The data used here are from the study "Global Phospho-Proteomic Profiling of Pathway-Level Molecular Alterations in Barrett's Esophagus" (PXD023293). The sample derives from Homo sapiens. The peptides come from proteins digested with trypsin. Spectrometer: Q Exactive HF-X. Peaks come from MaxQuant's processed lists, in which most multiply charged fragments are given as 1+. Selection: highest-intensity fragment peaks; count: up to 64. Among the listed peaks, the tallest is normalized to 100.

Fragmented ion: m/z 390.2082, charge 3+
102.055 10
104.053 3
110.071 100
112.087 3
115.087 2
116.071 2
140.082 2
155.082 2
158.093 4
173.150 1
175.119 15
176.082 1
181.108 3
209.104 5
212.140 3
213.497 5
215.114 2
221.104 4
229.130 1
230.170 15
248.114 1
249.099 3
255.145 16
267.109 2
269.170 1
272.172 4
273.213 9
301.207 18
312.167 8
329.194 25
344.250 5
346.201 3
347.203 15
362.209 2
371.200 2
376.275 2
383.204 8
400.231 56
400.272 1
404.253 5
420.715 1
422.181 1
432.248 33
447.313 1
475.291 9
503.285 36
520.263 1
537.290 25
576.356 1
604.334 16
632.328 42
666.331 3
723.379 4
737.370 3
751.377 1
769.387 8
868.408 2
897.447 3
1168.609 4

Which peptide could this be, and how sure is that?
[TMT6plex]-AMAEHAGPR
Posterior probability: 0.99
Could also be: none

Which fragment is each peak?
175.119: y1, 272.172: y2, 329.194: y3, 400.231: y4, 537.290: y5, 666.331: y6, 737.370: y7, 868.408: y8, 301.207: b1, 432.248: b2, 503.285: b3, 632.328: b4, 769.387: b5, 420.715: b6^2+, 897.447: b7, 158.093: y1-NH3, 255.145: y2-NH3, 312.167: y3-NH3, 383.204: y4-NH3, 520.263: y5-NH3, 751.377: b5-H2O, 273.213: a1, 404.253: a2, 475.291: a3, 604.334: a4, 1168.609: prec, 155.082: int. GP, 181.108: int. HA-CO, 209.104: int. HA, 249.099: int. EH-H2O, 267.109: int. EH, 102.055: imm E, 104.053: imm M, 110.071: imm H, 112.087: imm R-NH3, 230.170: cleaved tag

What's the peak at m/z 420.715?
Assignment for m/z 420.715: b6^2+, i.e. the first 6 residues (AMAEHA), charge 2+.

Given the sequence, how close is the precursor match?
m/z calculated: 390.2080. Resulting error: +0.5 ppm.

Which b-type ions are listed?
b1, b2, b3, b4, b5, b6 and b7.